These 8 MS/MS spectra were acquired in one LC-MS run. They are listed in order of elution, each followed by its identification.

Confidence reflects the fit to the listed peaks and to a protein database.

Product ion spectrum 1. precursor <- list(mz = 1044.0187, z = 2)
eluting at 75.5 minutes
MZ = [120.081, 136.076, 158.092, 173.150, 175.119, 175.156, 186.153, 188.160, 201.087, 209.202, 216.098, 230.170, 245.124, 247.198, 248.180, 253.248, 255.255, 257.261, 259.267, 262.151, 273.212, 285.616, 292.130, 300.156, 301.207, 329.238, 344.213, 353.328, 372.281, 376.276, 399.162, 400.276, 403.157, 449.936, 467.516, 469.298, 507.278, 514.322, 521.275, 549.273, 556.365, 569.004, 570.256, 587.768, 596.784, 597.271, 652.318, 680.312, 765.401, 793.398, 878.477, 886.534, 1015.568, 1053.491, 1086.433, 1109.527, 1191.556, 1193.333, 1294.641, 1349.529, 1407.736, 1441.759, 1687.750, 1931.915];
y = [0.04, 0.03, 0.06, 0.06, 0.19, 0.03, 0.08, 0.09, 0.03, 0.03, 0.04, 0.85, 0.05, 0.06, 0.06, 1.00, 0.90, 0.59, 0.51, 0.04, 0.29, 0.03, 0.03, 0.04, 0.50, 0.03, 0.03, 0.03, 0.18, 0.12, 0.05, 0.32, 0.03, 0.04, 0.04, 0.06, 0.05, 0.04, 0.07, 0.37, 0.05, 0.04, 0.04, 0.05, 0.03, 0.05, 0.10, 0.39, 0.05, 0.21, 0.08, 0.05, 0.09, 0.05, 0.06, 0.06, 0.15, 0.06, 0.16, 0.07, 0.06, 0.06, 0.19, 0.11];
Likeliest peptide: [+229.1629]-AVC[+45.9877]MISNNTAVAEVFSR, 90%
Explained peaks: {"120.081": "Imm-F", "158.092": "y1-NH3", "175.119": "y1", "230.170": "tag ion", "245.124": "y2-NH3", "262.151": "y2", "273.212": "a1", "300.156": "int VAE", "301.207": "b1", "372.281": "a2", "400.276": "b2", "521.275": "a3", "549.273": "b3", "652.318": "a4", "680.312": "b4", "765.401": "a5", "793.398": "b5", "878.477": "y8", "1191.556": "b9-H2O", "1294.641": "y12", "1407.736": "y13", "1687.750": "y15"}

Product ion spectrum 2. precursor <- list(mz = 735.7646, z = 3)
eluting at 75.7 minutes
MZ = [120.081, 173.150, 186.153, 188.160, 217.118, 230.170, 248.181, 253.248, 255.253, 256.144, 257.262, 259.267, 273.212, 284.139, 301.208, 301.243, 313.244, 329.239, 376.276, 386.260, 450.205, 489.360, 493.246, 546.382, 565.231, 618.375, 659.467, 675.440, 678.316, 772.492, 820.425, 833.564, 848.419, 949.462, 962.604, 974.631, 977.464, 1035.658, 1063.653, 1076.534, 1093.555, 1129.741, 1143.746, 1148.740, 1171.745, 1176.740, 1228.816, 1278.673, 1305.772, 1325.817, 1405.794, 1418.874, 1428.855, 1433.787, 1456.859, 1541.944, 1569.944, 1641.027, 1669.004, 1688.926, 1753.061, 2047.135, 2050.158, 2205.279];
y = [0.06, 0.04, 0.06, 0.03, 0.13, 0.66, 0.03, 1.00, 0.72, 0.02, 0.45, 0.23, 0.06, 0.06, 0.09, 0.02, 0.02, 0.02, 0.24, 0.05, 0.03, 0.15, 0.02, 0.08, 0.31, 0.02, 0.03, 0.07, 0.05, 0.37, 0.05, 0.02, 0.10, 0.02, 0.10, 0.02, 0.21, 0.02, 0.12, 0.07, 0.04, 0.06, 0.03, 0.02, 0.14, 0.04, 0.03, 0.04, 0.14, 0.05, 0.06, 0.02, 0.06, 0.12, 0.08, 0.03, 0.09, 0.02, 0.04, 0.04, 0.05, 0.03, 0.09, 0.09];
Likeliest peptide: [+229.1629]-AC[+45.9877]DLGLEVK[+229.1629]PWIK[+229.1629], 90%
Explained peaks: {"230.170": "tag ion", "273.212": "a1", "301.208": "b1", "376.276": "y1", "450.205": "b2", "489.360": "y2", "565.231": "b3", "675.440": "y3", "678.316": "b4", "772.492": "y4", "820.425": "a6", "848.419": "b6", "977.464": "b7", "1076.534": "b8", "1129.741": "y5", "1228.816": "y6", "1405.794": "a9", "1433.787": "b9", "2205.279": "precursor"}
Likely interfering peptide: [TMT6plex]-K[TMT6plex]FVETIELQIGLK[TMT6plex] (3+, m/z 735.80): y3 546.382, y4 659.467, b3 833.564, b4 962.604, b5 1063.653, b6 1176.740, b8 1418.874

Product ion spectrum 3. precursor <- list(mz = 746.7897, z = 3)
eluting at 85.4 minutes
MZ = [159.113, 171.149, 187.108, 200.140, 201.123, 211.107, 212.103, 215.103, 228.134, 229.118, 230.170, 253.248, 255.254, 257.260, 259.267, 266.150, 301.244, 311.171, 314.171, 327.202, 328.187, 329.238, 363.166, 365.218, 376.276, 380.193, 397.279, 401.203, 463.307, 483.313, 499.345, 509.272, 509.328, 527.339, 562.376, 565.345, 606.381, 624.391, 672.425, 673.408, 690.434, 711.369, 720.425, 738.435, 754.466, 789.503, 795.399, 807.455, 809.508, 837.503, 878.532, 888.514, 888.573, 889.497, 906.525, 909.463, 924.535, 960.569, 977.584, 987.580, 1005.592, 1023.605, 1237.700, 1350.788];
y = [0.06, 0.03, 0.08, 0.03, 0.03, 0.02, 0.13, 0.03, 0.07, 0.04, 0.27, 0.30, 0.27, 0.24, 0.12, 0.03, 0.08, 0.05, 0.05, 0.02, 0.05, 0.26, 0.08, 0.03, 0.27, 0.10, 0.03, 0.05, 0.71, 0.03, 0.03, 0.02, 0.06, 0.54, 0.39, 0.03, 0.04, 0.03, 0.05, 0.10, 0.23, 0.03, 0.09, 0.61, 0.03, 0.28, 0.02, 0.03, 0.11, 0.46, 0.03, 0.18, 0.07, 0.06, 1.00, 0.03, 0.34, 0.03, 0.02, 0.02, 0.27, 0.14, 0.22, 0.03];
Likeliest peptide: [TMT6plex]-VPTPNVSVVDLVVQVSK[TMT6plex], 99%
Modified residues: a TMT 6/10/11-plex tag on the N-terminus and a TMT 6/10/11-plex tag on K17; Theoretical neutral mass: 2237.3401 Da; Stretches of unproven order: P2-T3, V9-D10
Explained peaks: {"159.113": "int VS-CO", "187.108": "int VS", "200.140": "int VQ-CO", "201.123": "int DL-CO", "212.103": "int PN", "215.103": "int VD", "228.134": "int VQ", "229.118": "int DL", "230.170": "tag ion", "301.244": "a1", "311.171": "int PNV", "314.171": "int VVD", "327.202": "int VVQ", "328.187": "int VDL", "329.238": "b1", "376.276": "y1", "401.203": "int SVVD", "463.307": "y2", "499.345": "a3", "509.272": "int PTPNV", "509.328": "b3-H2O", "527.339": "b3", "562.376": "y3", "606.381": "b4-H2O", "624.391": "b4", "672.425": "y4-H2O", "673.408": "y4-NH3", "690.434": "y4", "720.425": "b5-H2O", "738.435": "b5", "789.503": "y5", "809.508": "a6", "837.503": "b6", "888.573": "y6", "906.525": "b7-H2O", "924.535": "b7", "1005.592": "b8-H2O", "1023.605": "b8", "1237.700": "b10", "1350.788": "b11"}

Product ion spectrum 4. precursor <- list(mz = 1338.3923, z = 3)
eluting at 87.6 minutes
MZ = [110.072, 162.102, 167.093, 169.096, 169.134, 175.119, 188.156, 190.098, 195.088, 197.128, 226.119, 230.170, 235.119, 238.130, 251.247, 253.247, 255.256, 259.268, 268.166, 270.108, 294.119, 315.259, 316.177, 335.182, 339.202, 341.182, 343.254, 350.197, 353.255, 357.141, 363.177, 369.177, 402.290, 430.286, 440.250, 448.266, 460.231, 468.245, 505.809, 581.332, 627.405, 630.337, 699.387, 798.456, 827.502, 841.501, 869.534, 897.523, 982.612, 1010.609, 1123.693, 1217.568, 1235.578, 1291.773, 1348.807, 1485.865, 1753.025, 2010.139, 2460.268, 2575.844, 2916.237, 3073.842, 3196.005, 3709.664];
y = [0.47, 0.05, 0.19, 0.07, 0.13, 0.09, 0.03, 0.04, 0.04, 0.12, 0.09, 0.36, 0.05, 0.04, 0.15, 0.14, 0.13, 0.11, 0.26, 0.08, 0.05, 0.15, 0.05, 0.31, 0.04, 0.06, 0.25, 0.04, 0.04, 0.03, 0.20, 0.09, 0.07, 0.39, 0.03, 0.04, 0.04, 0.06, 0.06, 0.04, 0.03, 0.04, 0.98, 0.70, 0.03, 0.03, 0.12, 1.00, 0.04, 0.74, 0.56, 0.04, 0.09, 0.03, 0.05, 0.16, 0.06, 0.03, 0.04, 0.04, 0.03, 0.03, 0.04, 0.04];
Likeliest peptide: [TMT6plex]-LSPGDVVIIPAGHPVAITASSNLNLLAFGINAENNER, 90%
Modified residues: a TMT 6/10/11-plex tag on the N-terminus; Theoretical neutral mass: 4012.1585 Da; Stretches of unproven order: P3-D5, P10-A11, P14-V15, I17-E36
Explained peaks: {"110.072": "Imm-H", "167.093": "int GH-CO", "169.096": "int PA", "169.134": "int PV-CO", "175.119": "y1", "195.088": "int GH", "197.128": "int PV", "226.119": "int PAG", "230.170": "tag ion", "235.119": "int HP", "268.166": "int PVA", "270.108": "int PGD", "315.259": "a1", "339.202": "int IPAG", "343.254": "b1", "357.141": "int SPGD", "363.177": "int PAGH", "369.177": "int PGDV", "402.290": "a2", "430.286": "b2", "460.231": "int PAGHP", "468.245": "int PGDVV", "581.332": "int PGDVVI", "699.387": "b5", "798.456": "b6", "841.501": "b15++", "869.534": "a7", "897.523": "b7", "982.612": "a8", "1010.609": "b8", "1123.693": "b9", "1291.773": "b11", "1348.807": "b12", "1485.865": "b13", "1753.025": "b16"}

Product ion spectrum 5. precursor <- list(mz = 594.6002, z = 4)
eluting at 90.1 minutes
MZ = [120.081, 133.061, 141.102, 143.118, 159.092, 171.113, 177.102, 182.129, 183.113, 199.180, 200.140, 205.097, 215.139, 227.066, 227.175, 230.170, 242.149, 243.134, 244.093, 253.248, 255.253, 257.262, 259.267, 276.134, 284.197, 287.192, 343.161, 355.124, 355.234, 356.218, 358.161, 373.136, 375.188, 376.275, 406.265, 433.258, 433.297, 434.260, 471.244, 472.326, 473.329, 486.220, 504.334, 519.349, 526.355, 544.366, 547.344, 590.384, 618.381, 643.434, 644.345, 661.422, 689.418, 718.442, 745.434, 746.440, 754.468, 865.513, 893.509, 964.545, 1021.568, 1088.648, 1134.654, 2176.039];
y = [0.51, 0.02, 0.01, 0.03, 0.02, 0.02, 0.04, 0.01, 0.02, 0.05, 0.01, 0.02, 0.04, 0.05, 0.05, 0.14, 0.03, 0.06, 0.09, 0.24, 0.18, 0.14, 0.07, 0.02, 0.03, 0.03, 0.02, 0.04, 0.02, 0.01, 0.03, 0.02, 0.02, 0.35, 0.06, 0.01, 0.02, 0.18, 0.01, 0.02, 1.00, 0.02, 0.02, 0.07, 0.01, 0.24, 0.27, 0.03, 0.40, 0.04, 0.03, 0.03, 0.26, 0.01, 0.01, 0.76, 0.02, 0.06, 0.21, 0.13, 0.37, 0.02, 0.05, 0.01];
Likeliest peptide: [TMT6plex]-GFIAAGFAGIILEDQVAPK[TMT6plex], 99%
Modified residues: a TMT 6/10/11-plex tag on the N-terminus and a TMT 6/10/11-plex tag on K19; Theoretical neutral mass: 2374.3666 Da; Stretches of unproven order: I11-Q15
Explained peaks: {"120.081": "Imm-F", "143.118": "int GI-CO", "171.113": "int GI", "177.102": "int GF-CO", "199.180": "int II-CO", "205.097": "int GF", "215.139": "int LE-CO", "227.175": "int II", "230.170": "tag ion", "242.149": "int AGI", "243.134": "int LE", "244.093": "int DQ", "276.134": "int AGF", "284.197": "int GII", "287.192": "b1", "343.161": "int DQV", "355.124": "int EDQ-H2O", "355.234": "int AGII", "356.218": "int ILE", "358.161": "int LED", "373.136": "int EDQ", "376.275": "y1", "406.265": "a2", "434.260": "b2", "471.244": "int ILED", "473.329": "y2", "486.220": "int LEDQ", "519.349": "a3", "526.355": "y3-H2O", "544.366": "y3", "547.344": "b3", "590.384": "a4", "618.381": "b4", "643.434": "y4", "661.422": "a5", "689.418": "b5", "718.442": "a6", "746.440": "b6", "754.468": "y5-NH3", "865.513": "a7", "893.509": "b7", "964.545": "b8", "1021.568": "b9", "1134.654": "b10"}

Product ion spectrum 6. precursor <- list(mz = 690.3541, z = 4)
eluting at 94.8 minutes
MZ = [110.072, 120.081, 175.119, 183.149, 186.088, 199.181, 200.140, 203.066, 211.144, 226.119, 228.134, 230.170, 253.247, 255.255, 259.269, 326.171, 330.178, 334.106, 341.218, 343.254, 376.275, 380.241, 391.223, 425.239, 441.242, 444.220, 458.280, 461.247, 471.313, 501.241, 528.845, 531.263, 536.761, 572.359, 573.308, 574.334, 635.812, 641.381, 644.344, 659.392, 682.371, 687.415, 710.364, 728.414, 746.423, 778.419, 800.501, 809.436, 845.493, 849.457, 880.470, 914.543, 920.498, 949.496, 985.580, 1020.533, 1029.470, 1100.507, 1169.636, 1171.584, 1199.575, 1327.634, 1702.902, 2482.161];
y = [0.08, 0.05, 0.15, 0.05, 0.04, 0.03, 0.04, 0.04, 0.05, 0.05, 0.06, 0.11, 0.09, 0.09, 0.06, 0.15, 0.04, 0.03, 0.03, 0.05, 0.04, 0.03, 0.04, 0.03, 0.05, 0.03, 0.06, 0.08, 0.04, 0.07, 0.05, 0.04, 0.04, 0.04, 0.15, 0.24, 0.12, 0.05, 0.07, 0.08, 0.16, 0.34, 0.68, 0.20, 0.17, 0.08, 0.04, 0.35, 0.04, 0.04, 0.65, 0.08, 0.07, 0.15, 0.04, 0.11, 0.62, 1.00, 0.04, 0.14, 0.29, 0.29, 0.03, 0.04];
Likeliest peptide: [+229.1629]-IDDHVAC[+45.9877]AVAGIMSDANILINTAR, 90%
Explained peaks: {"110.072": "Imm-H", "175.119": "y1", "186.088": "int AN", "200.140": "int NI-CO", "203.066": "int SD", "228.134": "int NI", "230.170": "tag ion", "330.178": "y3-NH3", "334.106": "int MSD", "341.218": "int NIL", "343.254": "b1", "444.220": "y4-NH3", "458.280": "b2", "461.247": "y4", "573.308": "b3", "574.334": "y5", "635.812": "b10++", "682.371": "a4", "687.415": "y6", "710.364": "b4", "800.501": "y7", "809.436": "b5", "880.470": "b6", "914.543": "y8", "985.580": "y9", "1029.470": "b7", "1100.507": "b8", "1169.636": "y11-H2O", "1171.584": "a9", "1199.575": "b9", "1327.634": "b11"}

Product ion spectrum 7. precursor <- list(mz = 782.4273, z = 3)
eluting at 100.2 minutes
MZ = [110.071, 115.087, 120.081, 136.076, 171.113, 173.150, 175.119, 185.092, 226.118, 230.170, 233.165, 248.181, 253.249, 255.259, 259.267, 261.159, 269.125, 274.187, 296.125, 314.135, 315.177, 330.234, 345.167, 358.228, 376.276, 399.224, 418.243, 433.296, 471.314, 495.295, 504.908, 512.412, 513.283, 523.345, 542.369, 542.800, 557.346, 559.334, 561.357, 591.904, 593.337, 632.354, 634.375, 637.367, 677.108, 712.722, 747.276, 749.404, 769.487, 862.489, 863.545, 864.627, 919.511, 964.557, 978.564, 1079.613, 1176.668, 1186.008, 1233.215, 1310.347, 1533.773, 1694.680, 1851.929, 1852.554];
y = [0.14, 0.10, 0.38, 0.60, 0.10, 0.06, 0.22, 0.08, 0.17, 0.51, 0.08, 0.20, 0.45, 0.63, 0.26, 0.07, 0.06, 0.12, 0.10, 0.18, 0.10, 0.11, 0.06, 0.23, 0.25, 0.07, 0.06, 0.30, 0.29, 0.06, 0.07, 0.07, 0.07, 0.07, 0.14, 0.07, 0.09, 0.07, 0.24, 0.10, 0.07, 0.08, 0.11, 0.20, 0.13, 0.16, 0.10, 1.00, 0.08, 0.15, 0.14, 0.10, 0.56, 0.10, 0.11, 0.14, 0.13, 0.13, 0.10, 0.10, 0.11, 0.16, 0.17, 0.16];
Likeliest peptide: [TMT6plex]-QLYDLGYSPTDIITTLFR, 99%
Modified residues: a TMT 6/10/11-plex tag on the N-terminus; Theoretical neutral mass: 2344.2518 Da; Stretches of unproven order: T14-F17
Explained peaks: {"120.081": "Imm-F", "136.076": "Imm-Y", "175.119": "y1", "230.170": "tag ion", "296.125": "int PTD-H2O", "314.135": "int PTD", "330.234": "a1", "358.228": "b1", "418.243": "y3-NH3", "471.314": "b2", "632.354": "y11++", "634.375": "b3", "637.367": "y5", "749.404": "b4", "862.489": "b5", "863.545": "y7", "919.511": "b6", "978.564": "y8", "1079.613": "y9", "1176.668": "y10"}

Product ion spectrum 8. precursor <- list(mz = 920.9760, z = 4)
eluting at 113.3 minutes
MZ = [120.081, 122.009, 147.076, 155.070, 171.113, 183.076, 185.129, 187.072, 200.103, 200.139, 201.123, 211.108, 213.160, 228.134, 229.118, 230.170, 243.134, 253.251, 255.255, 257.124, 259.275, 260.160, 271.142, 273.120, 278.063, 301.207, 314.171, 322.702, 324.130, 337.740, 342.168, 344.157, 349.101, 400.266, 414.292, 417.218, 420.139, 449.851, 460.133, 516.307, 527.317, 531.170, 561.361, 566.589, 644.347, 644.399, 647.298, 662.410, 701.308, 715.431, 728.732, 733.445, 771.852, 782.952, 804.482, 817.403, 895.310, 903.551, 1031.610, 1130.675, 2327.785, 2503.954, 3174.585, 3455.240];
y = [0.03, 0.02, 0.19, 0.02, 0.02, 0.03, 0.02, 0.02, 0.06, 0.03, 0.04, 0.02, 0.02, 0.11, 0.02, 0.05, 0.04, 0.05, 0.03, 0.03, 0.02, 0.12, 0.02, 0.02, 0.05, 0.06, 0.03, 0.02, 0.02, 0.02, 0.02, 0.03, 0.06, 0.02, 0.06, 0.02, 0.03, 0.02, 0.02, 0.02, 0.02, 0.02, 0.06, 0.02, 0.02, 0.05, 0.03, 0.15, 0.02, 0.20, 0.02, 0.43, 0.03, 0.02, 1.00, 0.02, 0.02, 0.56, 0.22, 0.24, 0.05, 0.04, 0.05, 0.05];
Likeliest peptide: [+229.1629]-AIFTAAVQVISSSSGQAVLDAQASDIEAC[+45.9877]QALLQ, 90%
Explained peaks: {"120.081": "Imm-F", "147.076": "y1", "171.113": "int AV", "185.129": "int AL", "187.072": "int DA", "200.103": "int QA", "200.139": "int VQ-CO", "201.123": "int IS", "213.160": "int VI", "228.134": "int VQ", "229.118": "int LD", "230.170": "tag ion", "243.134": "y2-NH3", "257.124": "int GQA", "260.160": "y2", "271.142": "int AQA", "273.120": "int SGQ", "278.063": "int C[+45.9877]Q", "301.207": "b1", "314.171": "int IEA", "344.157": "int SGQA", "349.101": "int AC[+45.9877]Q", "414.292": "b2", "420.139": "int AC[+45.9877]QA", "561.361": "b3", "644.399": "b4-H2O", "662.410": "b4", "715.431": "b5-H2O", "733.445": "b5", "804.482": "b6", "903.551": "b7", "1031.610": "b8", "1130.675": "b9"}

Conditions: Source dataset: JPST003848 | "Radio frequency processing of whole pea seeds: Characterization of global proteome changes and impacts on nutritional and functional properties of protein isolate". The material is from Lathyrus oleraceus subsp. oleraceus. Protein isolate from pea seeds, TMT labelling, fractionation into 8 fractions per plex, LC-MS/MS on Q Exactive. Peptides were produced with trypsin as the protease. Instrument = Q Exactive.